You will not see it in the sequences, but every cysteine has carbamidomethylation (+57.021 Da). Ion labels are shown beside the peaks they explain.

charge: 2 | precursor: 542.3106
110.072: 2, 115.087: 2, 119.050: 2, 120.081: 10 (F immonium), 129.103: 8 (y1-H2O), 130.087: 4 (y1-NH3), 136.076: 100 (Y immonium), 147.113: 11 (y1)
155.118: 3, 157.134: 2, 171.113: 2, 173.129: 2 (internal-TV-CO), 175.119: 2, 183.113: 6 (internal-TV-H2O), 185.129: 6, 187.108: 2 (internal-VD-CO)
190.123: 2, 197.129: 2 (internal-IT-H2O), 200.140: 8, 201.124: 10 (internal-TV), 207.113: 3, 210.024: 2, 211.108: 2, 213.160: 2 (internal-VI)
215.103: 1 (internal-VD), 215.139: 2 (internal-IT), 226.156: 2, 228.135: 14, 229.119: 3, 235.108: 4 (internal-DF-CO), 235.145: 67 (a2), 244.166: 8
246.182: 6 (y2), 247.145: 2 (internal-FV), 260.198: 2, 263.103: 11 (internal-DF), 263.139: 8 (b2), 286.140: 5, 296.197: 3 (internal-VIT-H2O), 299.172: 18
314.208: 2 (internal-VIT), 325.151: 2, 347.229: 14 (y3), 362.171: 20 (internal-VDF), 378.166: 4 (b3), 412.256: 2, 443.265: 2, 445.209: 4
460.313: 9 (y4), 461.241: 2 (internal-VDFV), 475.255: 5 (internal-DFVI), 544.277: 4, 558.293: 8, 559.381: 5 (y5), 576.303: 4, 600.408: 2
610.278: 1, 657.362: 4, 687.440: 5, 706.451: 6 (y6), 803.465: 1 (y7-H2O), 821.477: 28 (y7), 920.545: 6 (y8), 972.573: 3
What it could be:
1. YVDFVITVK 99%
Chemical formula: C53H82N10O14 | Precursor mass error: +5.0 ppm | Cleavages seen: 8 of 8 | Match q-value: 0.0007 | Protein: Skeletal aspartic acid-rich protein 2-like isoform X1 (LOC116300756, A0A6P8IFK8) | Residues: 186-194 | Measured neutral mass: 1082.607 Da

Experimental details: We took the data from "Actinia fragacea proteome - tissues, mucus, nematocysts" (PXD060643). The sample comes from Actinia fragacea. Experimental condition: extract: SDT buffer protein extract, trypsin digest. Protease for the digest: trypsin. Note that the data were acquired on Q Exactive HF with HCD fragmentation.